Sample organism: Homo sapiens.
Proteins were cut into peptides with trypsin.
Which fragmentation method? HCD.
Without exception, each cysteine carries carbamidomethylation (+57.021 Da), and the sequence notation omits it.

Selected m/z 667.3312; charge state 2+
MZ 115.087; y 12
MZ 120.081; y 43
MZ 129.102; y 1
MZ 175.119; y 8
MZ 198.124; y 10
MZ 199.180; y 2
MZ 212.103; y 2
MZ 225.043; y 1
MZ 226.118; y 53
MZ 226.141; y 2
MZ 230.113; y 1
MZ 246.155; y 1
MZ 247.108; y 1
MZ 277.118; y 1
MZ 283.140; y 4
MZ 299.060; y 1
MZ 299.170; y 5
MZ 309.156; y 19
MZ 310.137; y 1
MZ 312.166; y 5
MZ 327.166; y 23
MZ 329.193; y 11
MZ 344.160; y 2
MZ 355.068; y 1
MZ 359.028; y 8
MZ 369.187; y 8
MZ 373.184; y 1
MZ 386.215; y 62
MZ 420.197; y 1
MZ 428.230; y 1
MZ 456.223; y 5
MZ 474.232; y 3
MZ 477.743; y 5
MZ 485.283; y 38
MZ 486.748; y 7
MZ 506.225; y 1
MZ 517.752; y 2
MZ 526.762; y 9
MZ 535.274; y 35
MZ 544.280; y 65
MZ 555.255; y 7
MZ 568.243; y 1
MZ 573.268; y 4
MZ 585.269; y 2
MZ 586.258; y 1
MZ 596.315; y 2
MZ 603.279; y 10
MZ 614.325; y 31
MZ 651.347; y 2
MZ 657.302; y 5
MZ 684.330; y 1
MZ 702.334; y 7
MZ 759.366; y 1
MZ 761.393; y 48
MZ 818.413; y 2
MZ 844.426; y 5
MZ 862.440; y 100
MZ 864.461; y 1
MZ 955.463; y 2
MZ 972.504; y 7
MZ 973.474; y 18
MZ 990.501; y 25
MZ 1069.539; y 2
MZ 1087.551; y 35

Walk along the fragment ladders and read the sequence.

Taking the precursor at m/z 667.3312 with its charge of 2+, we get a neutral mass of 1332.648 Da.

The y series goes from the C-terminus, and its starting value is water plus a proton (19.018):
y1 175.119: +156.101 = R
y3 329.193: +154.074 = possibly G + P (order not shown)
y4 386.215: +57.022 = G
y5 485.283: +99.068 = V
y6 614.325: +129.042 = E
y7 761.393: +147.068 = F
y8 862.440: +101.047 = T
y9 990.501: +128.061 = Q
y10 1087.551: +97.050 = P
Subtracting the last y ion from MH+: 246.10 = possibly M(+15.99) + V (order not shown)

b series, reading in from the N-terminus, initial value a proton (1.007):
b2 247.108: +246.101 = possibly M(+15.99) + V (order not shown)
b3 344.160: +97.052 = P
b5 573.268: +229.108 = possibly Q + T (order not shown)

Sequence with mass gaps: [gap 246.101]PQTFEVG[gap 154.074]R.

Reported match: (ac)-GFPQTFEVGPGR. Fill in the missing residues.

(ac)-GF accounts for the 246.101 gap (calc. 246.100).
PG accounts for the 154.074 gap (calc. 154.074).
The peptide's calculated mass is 1332.646 Da.

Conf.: near certain
Peaks accounted for: 175.119 y1 +R, 329.193 y3 +PG, 386.215 y4 +G, 485.283 y5 +V, 614.325 y6 +E, 761.393 y7 +F, 862.440 y8 +T, 990.501 y9 +Q, 1087.551 y10 +P, 544.280 y10++, 247.108 b2 +(ac)-GF, 344.160 b3 +P, 573.268 b5 +QT, 312.166 y3-NH3, 369.187 y4-NH3, 596.315 y6-H2O, 844.426 y8-H2O, 973.474 y9-NH3, 486.748 y9-H2O++, 1069.539 y10-H2O, 535.274 y10-H2O++, 555.255 b5-H2O, 198.124 internal PQ-CO, 212.103 internal GPG, 226.118 internal PQ, 230.113 internal QT, 277.118 internal FE, 309.156 internal PQT-H2O, 327.166 internal PQT, 373.184 internal FPQ, 474.232 internal FPQT, 506.225 internal QTFE, 603.279 internal PQTFE, 120.081 imm. F